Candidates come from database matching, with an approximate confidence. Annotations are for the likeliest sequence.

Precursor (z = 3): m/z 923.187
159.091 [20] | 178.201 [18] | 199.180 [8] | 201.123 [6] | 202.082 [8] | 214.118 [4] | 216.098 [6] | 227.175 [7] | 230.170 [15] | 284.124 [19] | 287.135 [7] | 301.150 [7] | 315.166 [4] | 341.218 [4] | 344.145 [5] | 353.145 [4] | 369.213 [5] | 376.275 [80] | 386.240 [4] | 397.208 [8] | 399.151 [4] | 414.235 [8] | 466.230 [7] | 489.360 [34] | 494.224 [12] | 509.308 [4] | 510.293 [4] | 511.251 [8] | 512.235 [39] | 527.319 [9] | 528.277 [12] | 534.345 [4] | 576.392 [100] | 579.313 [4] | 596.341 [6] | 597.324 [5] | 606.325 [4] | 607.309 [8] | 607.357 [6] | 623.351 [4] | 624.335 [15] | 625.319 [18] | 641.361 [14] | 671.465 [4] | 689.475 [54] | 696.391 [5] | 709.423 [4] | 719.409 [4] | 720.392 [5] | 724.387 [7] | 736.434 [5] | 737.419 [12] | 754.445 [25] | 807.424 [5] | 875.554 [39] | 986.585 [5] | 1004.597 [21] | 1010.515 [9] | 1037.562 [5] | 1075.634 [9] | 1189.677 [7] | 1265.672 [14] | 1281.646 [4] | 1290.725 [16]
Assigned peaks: y1 +K[+229.1629] (376.275), y2 +I (489.360), y3 +S (576.392), y4 +L (689.475), y5 +W (875.554), y6 +E (1004.597), y7 +A (1075.634), y8 +N (1189.677), y9 +T (1290.725), b2 +IL (227.175), b5 +SNV (527.319), b6 +N (641.361), b7 +L (754.445), b10 +PAD (1037.562), b12 +LD (1265.672), y4-H2O (671.465), y6-H2O (986.585), b5-H2O (509.308), b5-NH3 (510.293), b6-H2O (623.351), b6-NH3 (624.335), b7-H2O (736.434), b7-NH3 (737.419), a2 (199.180), LS internal (201.123), SN internal (202.082), NV internal (214.118), TN internal (216.098), PAD internal (284.124), TNA internal (287.135), SNV internal (301.150), LSN internal (315.166), DLD internal (344.145), LPAD internal (397.208), LSNV internal (414.235), PADLD internal (512.235), PADLDL internal (625.319), imm. W (159.091), whole tag (230.170)
Proposed peptide: ILSNVNLPADLDLVTNAEWLSIK[+229.1629]
Certainty: very strong
Modifications: a TMT 6/10/11-plex tag on K23
Chemical formula: C123[13C]4H208N29[15N]O38
Calculated monoisotopic mass: 2766.5370 Da
Matched intensity: 81%
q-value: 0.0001
Residues whose order the peaks leave open: S3-V5, P8-D10, L11-D12, L13-V14

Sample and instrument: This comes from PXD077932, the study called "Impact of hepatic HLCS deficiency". In terms of species, the sample is from Mus musculus. Sample details: run type: fraction series; material: liver; genotype: Hlcs floxed; time: 24 h fasted; tmt mix: eGFP-injected control and iCre-injected Hlcs liver knockout; fraction: 9. Digestion was done with trypsin. Precursors were fragmented using HCD; instrument: Orbitrap Fusion Lumos.